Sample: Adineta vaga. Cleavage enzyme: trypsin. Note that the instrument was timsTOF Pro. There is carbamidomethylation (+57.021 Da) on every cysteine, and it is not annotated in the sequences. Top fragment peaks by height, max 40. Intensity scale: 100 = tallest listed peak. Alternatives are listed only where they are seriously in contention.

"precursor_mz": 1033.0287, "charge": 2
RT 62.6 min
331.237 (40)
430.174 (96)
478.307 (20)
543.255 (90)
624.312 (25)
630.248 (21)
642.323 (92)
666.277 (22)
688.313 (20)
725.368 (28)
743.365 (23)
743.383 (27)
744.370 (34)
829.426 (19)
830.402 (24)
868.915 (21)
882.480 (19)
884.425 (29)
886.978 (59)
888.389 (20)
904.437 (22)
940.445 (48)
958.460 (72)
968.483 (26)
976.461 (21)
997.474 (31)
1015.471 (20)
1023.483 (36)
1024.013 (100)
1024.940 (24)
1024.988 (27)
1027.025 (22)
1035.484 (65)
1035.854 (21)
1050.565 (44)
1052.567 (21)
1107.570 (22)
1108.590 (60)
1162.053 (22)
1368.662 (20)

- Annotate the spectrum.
  331.24 (y3) | 478.31 (y4) | 882.48 (y8) | 1050.57 (y10) | 1107.57 (y11) | 886.98 (y17 2+) | 430.17 (b3) | 543.26 (b4) | 642.32 (b5) | 743.37 (b6) | 830.40 (b7) | 958.46 (b8) | 1015.47 (b9) | 624.31 (b5-H2O) | 725.37 (b6-H2O) | 940.45 (b8-H2O) | 997.47 (b9-H2O) | 1368.66 (b13-NH3) | 1024.01 (precursor-H2O 2+)

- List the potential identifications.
  1) EYHIVTSQGPATTMAFALK - 99%